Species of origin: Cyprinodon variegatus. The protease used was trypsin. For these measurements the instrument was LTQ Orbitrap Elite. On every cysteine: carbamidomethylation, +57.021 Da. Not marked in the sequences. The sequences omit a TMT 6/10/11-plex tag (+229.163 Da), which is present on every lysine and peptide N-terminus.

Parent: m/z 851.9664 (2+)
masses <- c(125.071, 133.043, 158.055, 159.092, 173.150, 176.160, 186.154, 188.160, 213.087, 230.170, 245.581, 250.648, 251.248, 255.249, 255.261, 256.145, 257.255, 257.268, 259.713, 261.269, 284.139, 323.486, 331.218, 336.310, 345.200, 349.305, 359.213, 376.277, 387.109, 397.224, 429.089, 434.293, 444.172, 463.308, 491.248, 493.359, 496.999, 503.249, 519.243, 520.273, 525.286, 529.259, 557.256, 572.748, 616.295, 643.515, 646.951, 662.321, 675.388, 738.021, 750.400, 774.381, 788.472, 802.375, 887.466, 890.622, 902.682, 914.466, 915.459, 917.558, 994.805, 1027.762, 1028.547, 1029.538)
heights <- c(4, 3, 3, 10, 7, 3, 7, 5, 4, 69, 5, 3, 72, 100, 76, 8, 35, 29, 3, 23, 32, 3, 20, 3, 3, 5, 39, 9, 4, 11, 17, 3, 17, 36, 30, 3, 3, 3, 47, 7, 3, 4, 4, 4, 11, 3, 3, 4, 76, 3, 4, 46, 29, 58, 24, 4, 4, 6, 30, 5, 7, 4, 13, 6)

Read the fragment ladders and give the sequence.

Precursor (2+) at m/z 851.9664: neutral mass 1701.918 Da.

The y ladder begins at 19.018 (water plus a proton) and is read from the C-terminus:
y1 376.277: +357.259 = K(+229.16)
y2 463.308: +87.031 = S
y4 675.388: +212.080 = a gap that could be D + P
y5 788.472: +113.084 = L/I
From the final y ion to the full peptide (MH+): 914.45 = an unassigned stretch

Here is the b series, read from the N-terminus and starting from a proton (1.007):
b1 359.213: +358.206 = E with the terminal +229.16
b2 519.243: +160.030 = C(+57.02)
b3 616.295: +97.052 = P
b4 802.375: +186.080 = W
b5 915.459: +113.084 = L/I
b6 1028.547: +113.088 = L/I

Combined: ECPWLL(212.080 Da)SK. These steps give only the mass of each gap. L is written for L/I.

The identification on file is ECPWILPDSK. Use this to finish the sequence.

212.080 = PD (calculated 212.080)
The peptide's calculated mass is 1701.917 Da.

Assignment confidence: secure
Interpreted peaks:
- imm C(cam), 133.043
- imm W, 159.092
- cleaved tag, 230.170
- a(1), 331.218
- b(1), 359.213
- y(1), 376.277
- internal PWI, 397.224
- internal CPW, 444.172
- y(2), 463.308
- a(2), 491.248
- b(2), 519.243
- internal CPWI, 557.256
- b(3), 616.295
- y(4), 675.388
- a(4), 774.381
- y(5), 788.472
- b(4), 802.375
- a(5), 887.466
- b(5), 915.459
- b(6), 1028.547